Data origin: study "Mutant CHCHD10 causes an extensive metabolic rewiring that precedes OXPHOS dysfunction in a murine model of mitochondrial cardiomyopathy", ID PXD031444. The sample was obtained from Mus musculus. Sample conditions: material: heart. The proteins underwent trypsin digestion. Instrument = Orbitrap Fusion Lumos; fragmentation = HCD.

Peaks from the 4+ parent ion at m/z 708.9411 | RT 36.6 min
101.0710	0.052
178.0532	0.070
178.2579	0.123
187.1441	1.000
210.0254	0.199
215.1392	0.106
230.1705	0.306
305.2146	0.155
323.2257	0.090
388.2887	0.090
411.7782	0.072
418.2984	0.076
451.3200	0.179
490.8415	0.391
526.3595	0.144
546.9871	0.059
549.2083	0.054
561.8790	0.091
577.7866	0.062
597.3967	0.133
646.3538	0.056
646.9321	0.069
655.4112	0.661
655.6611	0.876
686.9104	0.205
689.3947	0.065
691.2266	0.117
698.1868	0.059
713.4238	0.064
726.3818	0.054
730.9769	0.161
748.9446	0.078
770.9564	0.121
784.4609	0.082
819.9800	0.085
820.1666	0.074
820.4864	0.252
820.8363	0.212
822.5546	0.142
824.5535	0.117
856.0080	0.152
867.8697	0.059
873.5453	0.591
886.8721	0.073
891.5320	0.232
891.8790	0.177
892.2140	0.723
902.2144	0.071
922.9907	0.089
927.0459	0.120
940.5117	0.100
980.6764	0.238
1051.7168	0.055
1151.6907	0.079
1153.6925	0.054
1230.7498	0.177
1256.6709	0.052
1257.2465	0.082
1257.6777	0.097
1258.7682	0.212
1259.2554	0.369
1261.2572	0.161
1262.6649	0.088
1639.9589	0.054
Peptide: TIPITREEK(tmtpro)PAVAAAPK(tmtpro)K(tmtpro)
ID confidence: near certain
Chemical formula: C110[13C]21H225N27[15N]6O34
Mass error: -2.3 ppm
Share of listed intensity explained: 55%
Bond coverage: 9 of 17
Source protein: Alpha-crystallin B chain (Cryab, P23927)
Protein's organism: Mus musculus
Neutral mass: 2831.735 Da
Order not fixed by the main ion series: T1-I2, P3-E8, P10-A11, P16-K17
Annotated peaks:
451.3200 → y1
980.6764 → y3
490.8415 → y3^2+
1051.7168 → y4
526.3595 → y4^2+
561.8790 → y5^2+
597.3967 → y6^2+
646.9321 → y7^2+
730.9769 → y9^2+
873.5453 → y16^3+
655.4112 → y16^4+
215.1392 → b2
940.5117 → b8
686.9104 → b9^2+
770.9564 → b11^2+
1639.9589 → b12
820.4864 → b12^2+
856.0080 → b13^2+
891.5320 → b14^2+
927.0459 → b15^2+
187.1441 → a2
726.3818 → internal PITREE
305.2146 → cleaved tag
655.6611 → y16^4+ isotope